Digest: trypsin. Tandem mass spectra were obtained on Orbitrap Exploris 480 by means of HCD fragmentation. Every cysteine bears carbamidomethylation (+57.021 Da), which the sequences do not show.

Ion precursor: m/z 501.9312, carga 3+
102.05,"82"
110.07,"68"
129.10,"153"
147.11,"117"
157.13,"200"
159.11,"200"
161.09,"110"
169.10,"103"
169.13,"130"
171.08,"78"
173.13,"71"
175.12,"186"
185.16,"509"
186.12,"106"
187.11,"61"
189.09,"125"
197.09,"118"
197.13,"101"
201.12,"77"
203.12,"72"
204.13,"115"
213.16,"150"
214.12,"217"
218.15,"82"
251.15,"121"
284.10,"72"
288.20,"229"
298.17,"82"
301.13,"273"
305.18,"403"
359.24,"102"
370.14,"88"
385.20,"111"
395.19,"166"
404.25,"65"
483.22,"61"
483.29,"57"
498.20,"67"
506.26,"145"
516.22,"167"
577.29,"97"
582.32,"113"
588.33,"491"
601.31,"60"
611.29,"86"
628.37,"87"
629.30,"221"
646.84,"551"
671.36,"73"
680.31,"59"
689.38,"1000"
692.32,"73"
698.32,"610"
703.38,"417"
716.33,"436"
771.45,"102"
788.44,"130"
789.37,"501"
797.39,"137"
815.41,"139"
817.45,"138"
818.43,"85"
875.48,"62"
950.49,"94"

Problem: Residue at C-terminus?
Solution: Lysine, symbol K.

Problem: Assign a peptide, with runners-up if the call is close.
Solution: YHGGTLSVTSPVTGK [confident, 99%]

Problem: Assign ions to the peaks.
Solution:
mz,ion
147.11,y1
204.13,y2
305.18,y3
404.25,y4
251.15,y5^2+
588.33,y6
689.38,y7
788.44,y8
875.48,y9
301.13,b2
516.22,b5
629.30,b6
716.33,b7
815.41,b8
129.10,y1-18
186.12,y2-18
187.11,y2-17
483.29,y5-18
671.36,y7-18
498.20,b5-18
611.29,b6-18
698.32,b7-18
797.39,b8-18
601.31,a6
161.09,internal TS-28
169.13,internal PV-28
171.08,internal TS-18
173.13,internal LS-28
189.09,internal TS
197.13,internal PV
201.12,internal LS
298.17,internal PVT
385.20,internal VTSP
110.07,immonium H

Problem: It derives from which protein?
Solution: aldehyde dehydrogenase (NAD(+)) (pcd, Q1MAH0, Rhizobium johnstonii), residues 26 to 40 (not unique: other genes encoding it, 15).

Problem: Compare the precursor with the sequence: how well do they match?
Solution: With a calculated m/z of 501.9316, the error comes to -0.8 ppm.

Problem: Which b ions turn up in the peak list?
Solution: b2, b5, b6, b7 and b8.

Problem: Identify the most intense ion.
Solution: The ion at m/z 689.38 is y7, corresponding to the last 7 residues (TSPVTGK), charge 1+.